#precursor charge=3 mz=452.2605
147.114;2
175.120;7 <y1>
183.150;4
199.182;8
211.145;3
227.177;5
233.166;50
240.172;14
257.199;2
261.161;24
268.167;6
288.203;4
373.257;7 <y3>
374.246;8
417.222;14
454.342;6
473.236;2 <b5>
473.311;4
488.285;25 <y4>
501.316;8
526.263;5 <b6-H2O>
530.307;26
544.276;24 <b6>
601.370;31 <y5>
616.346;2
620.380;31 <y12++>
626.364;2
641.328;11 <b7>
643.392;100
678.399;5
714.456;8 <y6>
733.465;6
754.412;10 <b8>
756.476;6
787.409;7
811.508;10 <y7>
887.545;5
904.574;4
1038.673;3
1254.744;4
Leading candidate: N[Deamidated]KTGAAPIIDVVR (prob. 0.99)
Mods: deamidation on N1
Formula: C59H103N17O19
Calculated mass: 1353.7616 Da
Share of listed intensity explained: 34%
Cleavages seen: 8 of 12
Source protein: Large ribosomal subunit protein uL15 (RPL27A, P46776)
Position in protein: 93-105
Residues the ladder does not order: K2-A5

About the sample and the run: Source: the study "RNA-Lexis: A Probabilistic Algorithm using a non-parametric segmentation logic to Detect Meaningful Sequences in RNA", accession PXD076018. Biological source: Homo sapiens. Proteolysis: trypsin. The instrument was Orbitrap Exploris 480. These are deconvoluted peaks, so an ion of higher charge, the precursor included, can appear at its 1+ m/z.